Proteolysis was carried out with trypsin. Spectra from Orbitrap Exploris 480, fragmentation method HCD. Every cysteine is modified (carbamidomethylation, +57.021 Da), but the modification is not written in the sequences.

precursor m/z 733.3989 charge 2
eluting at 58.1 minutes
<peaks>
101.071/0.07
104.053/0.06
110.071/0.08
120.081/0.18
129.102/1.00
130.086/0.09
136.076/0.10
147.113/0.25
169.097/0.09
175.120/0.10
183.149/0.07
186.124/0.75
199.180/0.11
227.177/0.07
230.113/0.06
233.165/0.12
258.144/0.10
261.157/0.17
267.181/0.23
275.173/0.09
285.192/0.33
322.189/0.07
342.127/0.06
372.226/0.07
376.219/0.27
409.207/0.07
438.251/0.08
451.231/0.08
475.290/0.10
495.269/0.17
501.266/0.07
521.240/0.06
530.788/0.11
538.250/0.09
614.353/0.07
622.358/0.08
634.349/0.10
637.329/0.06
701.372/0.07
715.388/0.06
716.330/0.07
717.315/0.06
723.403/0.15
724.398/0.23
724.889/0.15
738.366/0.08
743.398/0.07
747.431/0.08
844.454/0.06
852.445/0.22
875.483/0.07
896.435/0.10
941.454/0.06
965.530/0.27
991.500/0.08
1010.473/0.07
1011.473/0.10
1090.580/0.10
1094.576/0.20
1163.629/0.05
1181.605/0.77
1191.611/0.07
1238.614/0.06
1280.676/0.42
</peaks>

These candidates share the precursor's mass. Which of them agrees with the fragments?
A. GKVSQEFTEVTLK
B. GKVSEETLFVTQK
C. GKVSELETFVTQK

C
b and y ions that find a matching peak: 7 for A, 17 for B and 19 for C.

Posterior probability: 0.99
Ion assignments: 101.071: imm(Q); 120.081: imm(F); 129.102: y1-H2O; 130.086: y1-NH3; 147.113: y1; 169.097: b2-NH3; 186.124: b2; 230.113: internal TQ; 258.144: y2-NH3; 267.181: b3-H2O; 275.173: y2; 285.192: b3; 372.226: b4; 376.219: y3; 475.290: y4; 501.266: b5; 614.353: b6; 622.358: y5; 723.403: y6; 724.398: precursor-H2O++; 724.889: precursor-NH3++; 743.398: b7; 852.445: y7; 965.530: y8; 991.500: b9; 1090.580: b10; 1094.576: y9; 1181.605: y10; 1280.676: y11